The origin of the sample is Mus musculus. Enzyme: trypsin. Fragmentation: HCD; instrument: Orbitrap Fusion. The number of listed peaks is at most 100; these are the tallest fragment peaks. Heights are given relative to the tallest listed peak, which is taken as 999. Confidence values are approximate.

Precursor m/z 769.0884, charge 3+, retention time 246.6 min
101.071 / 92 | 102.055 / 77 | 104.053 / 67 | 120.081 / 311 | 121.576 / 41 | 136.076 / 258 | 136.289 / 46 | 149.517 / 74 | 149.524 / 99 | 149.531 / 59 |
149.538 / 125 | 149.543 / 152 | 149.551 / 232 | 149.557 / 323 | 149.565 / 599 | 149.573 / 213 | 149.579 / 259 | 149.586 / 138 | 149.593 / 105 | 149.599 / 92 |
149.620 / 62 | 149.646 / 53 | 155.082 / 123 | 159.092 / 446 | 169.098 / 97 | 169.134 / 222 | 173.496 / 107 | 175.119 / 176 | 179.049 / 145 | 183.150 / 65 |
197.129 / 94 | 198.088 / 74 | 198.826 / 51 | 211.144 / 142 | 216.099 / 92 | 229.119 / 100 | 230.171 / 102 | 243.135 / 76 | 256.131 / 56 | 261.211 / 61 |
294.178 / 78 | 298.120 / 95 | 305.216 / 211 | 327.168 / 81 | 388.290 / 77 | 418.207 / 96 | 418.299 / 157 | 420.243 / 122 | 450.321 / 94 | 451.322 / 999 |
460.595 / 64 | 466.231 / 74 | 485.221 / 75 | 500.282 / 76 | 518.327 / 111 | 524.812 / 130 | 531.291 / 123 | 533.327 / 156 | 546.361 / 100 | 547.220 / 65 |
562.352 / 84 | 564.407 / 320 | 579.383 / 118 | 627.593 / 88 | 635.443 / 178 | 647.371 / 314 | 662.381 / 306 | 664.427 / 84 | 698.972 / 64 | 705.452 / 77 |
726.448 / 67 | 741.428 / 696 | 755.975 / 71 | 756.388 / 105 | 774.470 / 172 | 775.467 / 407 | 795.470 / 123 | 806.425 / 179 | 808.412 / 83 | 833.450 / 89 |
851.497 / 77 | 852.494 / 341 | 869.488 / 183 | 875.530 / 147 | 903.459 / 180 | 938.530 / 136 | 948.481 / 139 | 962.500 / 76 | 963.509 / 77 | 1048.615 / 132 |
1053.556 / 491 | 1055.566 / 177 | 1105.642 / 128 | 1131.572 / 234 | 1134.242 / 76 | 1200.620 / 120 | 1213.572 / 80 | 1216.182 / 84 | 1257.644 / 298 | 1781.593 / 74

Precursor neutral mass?
(m/z − 1.00728) × 3 = 2304.243 Da.

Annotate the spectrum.
451.322 → y1
1053.556 → b8
775.467 → b6
852.494 → y5
564.407 → y2
120.081 → immonium F
662.381 → b5
1257.644 → b10
136.076 → immonium Y
305.216 → cleaved tag
635.443 → y3
938.530 → b7
1048.615 → y7
524.812 → y7²⁺
1105.642 → y8
795.470 → y4
1200.620 → b9
518.327 → b3
963.509 → y16-H2O²⁺
485.221 → internal-PVGC(cam)A

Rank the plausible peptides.
(tmtpro)-GGVSGLYDFGPVGC(cam)ALK(tmtpro)
Assignment confidence: 0.99

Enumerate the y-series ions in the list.
y1, y2, y3, y4, y5, y7 and y8.

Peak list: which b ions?
b3, b5, b6, b7, b8, b9 and b10.

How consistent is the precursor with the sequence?
Calculation gives m/z 769.0884, hence an error of 0.0 ppm.